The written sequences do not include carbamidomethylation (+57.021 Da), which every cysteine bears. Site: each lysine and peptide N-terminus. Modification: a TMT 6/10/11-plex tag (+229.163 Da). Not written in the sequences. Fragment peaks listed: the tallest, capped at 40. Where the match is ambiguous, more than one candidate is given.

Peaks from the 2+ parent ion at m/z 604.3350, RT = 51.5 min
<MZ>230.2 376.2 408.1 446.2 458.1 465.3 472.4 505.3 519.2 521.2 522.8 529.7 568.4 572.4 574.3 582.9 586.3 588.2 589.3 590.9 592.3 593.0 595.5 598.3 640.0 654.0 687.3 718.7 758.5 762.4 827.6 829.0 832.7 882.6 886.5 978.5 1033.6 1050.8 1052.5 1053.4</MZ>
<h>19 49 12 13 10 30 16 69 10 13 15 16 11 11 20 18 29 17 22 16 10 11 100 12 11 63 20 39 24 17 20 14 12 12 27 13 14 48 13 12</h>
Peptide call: SEQLAQFR
Match confidence: 0.99
Modified residues: only the fixed ones
Formula: C50[13C]4H87N14[15N]O16
Calculated monoisotopic mass: 1206.6560 Da
Intensity explained: 27%
Backbone bonds with an ion: 6 of 7
Neutral mass: 1206.655 Da
Residues the ladder does not order: S1-E2
Peak labels: 446.2 (b2+), 521.2 (y4+), 574.3 (b3+), 595.5 (prec-H2O++), 687.3 (b4+), 758.5 (b5+), 762.4 (y6+), 886.5 (b6+), 1033.6 (b7+)

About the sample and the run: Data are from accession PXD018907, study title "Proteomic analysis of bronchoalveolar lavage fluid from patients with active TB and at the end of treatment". Sample organism: Homo sapiens. The proteins had been digested by trypsin. MS/MS on Orbitrap Fusion Lumos, fragmentation by CID. The fragment scans are low resolution (about ±0.5 m/z).